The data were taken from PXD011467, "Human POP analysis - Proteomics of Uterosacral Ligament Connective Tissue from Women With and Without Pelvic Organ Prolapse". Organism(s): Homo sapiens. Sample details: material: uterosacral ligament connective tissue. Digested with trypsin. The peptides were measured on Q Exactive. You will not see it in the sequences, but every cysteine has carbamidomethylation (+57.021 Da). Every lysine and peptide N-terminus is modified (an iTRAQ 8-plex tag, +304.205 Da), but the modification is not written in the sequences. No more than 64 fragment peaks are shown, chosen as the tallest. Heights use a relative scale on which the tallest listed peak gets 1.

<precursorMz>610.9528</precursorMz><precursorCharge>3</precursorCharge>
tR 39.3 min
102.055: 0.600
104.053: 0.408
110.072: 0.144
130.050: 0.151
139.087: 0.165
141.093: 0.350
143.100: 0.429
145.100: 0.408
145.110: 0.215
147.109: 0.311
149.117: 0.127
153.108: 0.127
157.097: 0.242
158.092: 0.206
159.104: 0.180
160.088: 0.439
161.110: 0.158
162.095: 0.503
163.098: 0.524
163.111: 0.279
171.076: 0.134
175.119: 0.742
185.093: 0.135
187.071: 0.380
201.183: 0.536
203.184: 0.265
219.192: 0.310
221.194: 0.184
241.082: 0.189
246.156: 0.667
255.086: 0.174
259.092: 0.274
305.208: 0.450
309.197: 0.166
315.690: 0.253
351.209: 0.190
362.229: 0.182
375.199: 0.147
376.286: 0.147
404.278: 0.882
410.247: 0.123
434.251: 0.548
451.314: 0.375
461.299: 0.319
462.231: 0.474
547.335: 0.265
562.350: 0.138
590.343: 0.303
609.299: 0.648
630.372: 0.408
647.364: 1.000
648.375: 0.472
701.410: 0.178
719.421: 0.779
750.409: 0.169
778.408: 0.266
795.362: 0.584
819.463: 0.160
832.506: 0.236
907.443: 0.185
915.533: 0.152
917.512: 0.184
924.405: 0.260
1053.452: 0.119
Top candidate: VGEGMEEGEFSEAR
Reliability: high, 99%
Mods: only the fixed ones
Monoisotopic mass: 1829.8408 Da
Mass error: -2.3 ppm
Bonds covered: 12 of 13
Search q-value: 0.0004
Residues the ladder does not order: G8-E9
Marked peaks: 647.364 b4+, 404.278 b1+, 175.119 y1+, 246.156 y2+, 609.299 y5+, 102.055 E immonium, 795.362 y7+, 462.231 y4+, 104.053 M immonium, 461.299 b2+, 590.343 b3+, 778.408 b5+, 924.405 y8+, 158.092 y1-NH3+, 907.443 b6+, 750.409 a5+, 376.286 a1+, 375.199 y3+, 562.350 a3+, 1053.452 y9+